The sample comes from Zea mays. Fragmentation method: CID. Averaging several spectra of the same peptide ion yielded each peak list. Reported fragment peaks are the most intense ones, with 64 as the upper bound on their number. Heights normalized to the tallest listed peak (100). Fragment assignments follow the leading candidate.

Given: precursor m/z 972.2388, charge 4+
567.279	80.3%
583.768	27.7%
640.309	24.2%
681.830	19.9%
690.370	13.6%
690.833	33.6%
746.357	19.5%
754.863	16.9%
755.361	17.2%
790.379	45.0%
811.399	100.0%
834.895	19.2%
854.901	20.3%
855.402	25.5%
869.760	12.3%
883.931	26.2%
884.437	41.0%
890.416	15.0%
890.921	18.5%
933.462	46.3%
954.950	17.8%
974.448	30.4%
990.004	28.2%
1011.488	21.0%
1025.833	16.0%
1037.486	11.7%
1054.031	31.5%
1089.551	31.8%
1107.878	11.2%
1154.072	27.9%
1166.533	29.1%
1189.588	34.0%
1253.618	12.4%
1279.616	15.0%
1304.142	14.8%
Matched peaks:
567.279 → b5
583.768 → b10(2+)
640.309 → b11(2+)
681.830 → b12-H2O(2+)
690.370 → y6
690.833 → b12(2+)
746.357 → b13-NH3(2+)
754.863 → b13(2+)
755.361 → b13(2+) 13C
790.379 → b14(2+)
811.399 → b7
854.901 → b15(2+)
855.402 → b15(2+) 13C
869.760 → y23(3+)
883.931 → y15(2+)
884.437 → y15(2+) 13C
890.416 → b16(2+)
890.921 → b16(2+) 13C
933.462 → y16(2+)
990.004 → y17(2+)
1025.833 → y27(3+)
1037.486 → b9
1054.031 → y18(2+)
1089.551 → y19(2+)
1154.072 → y20(2+)
1166.533 → b10
1189.588 → y21(2+)
1253.618 → y22(2+)
1279.616 → b11
1304.142 → y23(2+)
Ranked matches:
1. THSLQPFPEEITQAEAQLVVYQDSAHYLSPYPVK (good)
Calculated monoisotopic mass: 3884.9261 Da